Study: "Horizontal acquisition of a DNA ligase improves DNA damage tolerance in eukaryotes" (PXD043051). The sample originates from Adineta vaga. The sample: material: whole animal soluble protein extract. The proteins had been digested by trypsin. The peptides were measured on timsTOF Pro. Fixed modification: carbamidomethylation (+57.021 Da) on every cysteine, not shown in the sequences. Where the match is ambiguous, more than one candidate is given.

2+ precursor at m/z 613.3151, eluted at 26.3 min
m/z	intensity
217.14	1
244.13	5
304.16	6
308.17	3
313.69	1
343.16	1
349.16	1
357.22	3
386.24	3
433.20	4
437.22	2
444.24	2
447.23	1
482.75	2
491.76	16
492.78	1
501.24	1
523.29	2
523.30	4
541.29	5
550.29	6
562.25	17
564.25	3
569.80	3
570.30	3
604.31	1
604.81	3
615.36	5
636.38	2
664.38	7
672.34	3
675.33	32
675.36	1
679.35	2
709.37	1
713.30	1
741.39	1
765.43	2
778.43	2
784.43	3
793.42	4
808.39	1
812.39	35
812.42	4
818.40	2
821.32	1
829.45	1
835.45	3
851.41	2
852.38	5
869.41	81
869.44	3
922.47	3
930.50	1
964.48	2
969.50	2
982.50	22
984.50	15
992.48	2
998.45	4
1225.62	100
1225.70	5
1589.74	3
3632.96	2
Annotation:
ion	m/z
b3	244.13
y2	304.16
int LGH	308.17
y3	433.20
int GHLE	437.22
y8-H2O^2	482.75
y8^2	491.76
y9^2	541.29
y4	562.25
y10^2	569.80
prec-H2O^2	604.31
a7	636.38
b7	664.38
y5	675.33
a8	765.43
b8	793.42
y6	812.39
y7-H2O	851.41
y7-NH3	852.38
y7	869.41
b9	922.47
y8-H2O	964.48
y8	982.50
prec	1225.62
Shortlist:
1) SGVLGHLEEER (0.99)
Mods: none
Bond coverage: 9 of 10
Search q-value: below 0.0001
Observed mass: 1224.616 Da